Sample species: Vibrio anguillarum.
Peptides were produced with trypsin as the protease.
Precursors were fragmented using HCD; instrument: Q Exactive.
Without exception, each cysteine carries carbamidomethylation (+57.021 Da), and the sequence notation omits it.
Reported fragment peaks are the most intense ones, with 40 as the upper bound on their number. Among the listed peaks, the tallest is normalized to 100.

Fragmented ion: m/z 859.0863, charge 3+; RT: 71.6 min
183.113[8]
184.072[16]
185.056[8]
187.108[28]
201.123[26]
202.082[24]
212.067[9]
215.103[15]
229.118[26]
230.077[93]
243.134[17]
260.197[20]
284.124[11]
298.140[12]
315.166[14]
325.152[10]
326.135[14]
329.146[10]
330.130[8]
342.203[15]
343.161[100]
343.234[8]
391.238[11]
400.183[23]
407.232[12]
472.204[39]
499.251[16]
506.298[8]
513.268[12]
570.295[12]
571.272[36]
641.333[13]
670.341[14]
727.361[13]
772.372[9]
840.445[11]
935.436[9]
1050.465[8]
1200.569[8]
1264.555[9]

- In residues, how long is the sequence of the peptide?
  22 residues.

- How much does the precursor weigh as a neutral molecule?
  2574.237 Da, i.e. (m/z − 1.00728) × 3.

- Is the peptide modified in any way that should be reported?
  Yes. On the peptide: oxidation on M17 and oxidation on M20.

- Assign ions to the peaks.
    260.197 y2
  407.232 y3
  570.295 y4
  641.333 y5
  230.077 b2
  343.161 b3
  472.204 b4
  571.272 b5
  670.341 b6
  727.361 b7
  840.445 b8
  343.234 y3-64
  506.298 y4-64
  212.067 b2-18
  325.152 b3-18
  326.135 b3-17
  202.082 a2
  315.166 a3
  187.108 int DV-28
  201.123 int DI-28
  215.103 int DV
  229.118 int DI
  243.134 int IE
  330.130 int DVD
  342.203 int IEV
  400.183 int GIND

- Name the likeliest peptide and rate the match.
  NDIEVVGINDLIDVDYM(+15.99)AYM(+15.99)LK
Probability: 0.99

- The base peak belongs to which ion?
  The peak at m/z 343.161 is the ion b3, which here means the first 3 residues (NDI), charge 1+.

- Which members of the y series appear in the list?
  y2, y3, y4 and y5.